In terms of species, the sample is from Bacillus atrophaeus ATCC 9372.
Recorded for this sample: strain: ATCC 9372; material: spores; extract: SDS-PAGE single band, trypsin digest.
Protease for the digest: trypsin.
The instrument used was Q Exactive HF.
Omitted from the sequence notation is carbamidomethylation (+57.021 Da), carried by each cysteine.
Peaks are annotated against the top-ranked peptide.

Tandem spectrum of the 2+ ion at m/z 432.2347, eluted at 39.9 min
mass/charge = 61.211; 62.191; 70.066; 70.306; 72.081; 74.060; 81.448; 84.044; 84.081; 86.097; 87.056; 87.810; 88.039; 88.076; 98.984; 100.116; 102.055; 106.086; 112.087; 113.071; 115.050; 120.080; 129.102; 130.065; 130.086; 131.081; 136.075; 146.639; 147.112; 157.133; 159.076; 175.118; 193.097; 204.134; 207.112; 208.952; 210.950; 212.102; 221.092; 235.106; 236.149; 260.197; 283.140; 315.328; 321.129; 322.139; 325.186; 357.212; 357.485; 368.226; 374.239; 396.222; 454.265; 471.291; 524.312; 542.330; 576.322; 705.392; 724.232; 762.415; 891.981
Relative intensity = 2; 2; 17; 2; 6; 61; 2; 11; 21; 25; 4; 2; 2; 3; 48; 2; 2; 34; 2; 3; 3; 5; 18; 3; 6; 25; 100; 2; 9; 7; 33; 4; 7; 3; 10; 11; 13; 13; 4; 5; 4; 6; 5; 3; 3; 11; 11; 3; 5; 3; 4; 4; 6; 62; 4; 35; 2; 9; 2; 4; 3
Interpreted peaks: 147.112 y1 +K, 260.197 y2 +L, 374.239 y3 +N, 471.291 y4 +P, 236.149 y4^2, 542.330 y5 +A, 705.392 y6 +Y, 762.415 y7 +G, 159.076 b2 +TG, 322.139 b3 +Y, 129.102 y1-H2O, 130.086 y1-NH3, 357.212 y3-NH3, 454.265 y4-NH3, 74.060 a1, 131.081 a2, 193.097 int(GY-CO), 207.112 int(YA-CO), 212.102 int(PN), 221.092 int(GY), 235.106 int(YA), 283.140 int(APN), 325.186 int(PNL), 396.222 int(APNL), 70.066 imm(P), 84.081 imm(K-NH3), 86.097 imm(L/I), 87.056 imm(N), 136.075 imm(Y)
Best hit: TGYAPNLK (0.99)
Elemental formula: C39H62N10O12
Precursor error: -0.0 ppm
Cleavages seen: 7 of 7
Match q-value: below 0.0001
Protein's organism: Bacillus atrophaeus
Order not fixed by the main ion series: none